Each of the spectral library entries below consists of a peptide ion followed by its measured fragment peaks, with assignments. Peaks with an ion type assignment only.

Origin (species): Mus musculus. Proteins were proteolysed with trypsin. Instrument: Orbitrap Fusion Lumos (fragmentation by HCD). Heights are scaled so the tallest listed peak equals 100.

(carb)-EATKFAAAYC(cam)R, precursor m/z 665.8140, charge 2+
133.043:3 <Imm-C(cam)>
136.076:3 <Imm-Y>
145.061:2 <a1>
173.056:15 <b1>
175.119:10 <y1>
212.139:3 <int TK-H2O>
230.150:18 <int TK>
244.093:18 <b2>
283.176:3 <int ATK-H2O>
301.187:2 <int ATK>
317.146:5 <a3>
318.122:4 <y2-NH3>
327.131:2 <b3-H2O>
335.149:2 <y2>
345.140:10 <b3>
448.253:2 <int ATKF>
455.228:2 <b4-H2O>
481.187:2 <y3-NH3>
493.747:12 <y8(2+)>
498.211:5 <y3>
544.272:8 <y9(2+)>
569.249:13 <y4>
579.789:10 <y10(2+)>
602.288:7 <b5-H2O>
620.306:5 <b5>
640.287:27 <y5>
657.305:14 <precursor-NH3(2+)>
711.324:56 <y6>
858.393:100 <y7>
986.485:24 <y8>
1087.535:9 <y9>
1158.578:3 <y10>
Assignment confidence: probable